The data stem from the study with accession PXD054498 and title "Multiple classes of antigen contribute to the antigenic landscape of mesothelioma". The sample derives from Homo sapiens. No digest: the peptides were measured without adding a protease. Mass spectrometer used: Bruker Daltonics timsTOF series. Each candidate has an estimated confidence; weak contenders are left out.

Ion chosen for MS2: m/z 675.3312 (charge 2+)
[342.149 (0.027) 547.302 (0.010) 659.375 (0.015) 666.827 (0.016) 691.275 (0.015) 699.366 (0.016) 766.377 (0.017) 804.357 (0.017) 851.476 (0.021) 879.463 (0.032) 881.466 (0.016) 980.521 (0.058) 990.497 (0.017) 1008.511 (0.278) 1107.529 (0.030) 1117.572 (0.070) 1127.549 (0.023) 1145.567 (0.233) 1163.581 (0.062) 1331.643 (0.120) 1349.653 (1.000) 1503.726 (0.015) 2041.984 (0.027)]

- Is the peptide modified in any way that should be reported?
  No reportable modification.

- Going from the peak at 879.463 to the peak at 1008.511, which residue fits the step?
  Spacing 129.048 -> glutamate (E), residue mass 129.043.

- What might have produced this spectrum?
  {"EIFRLGYEHW": "good", "EIFRIGYEHW": "speculative"}
The sequence fits with Ile and with Leu.

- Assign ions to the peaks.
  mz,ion
342.149,y2
691.275,y5
804.357,y6
1107.529,y8
659.375,b5
879.463,b7
1008.511,b8
1145.567,b9
699.366,b6-NH3
990.497,b8-H2O
1127.549,b9-H2O
851.476,a7
980.521,a8
1117.572,a9
666.827,precursor-NH3^2
1349.653,precursor

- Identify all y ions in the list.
  y2, y5, y6 and y8.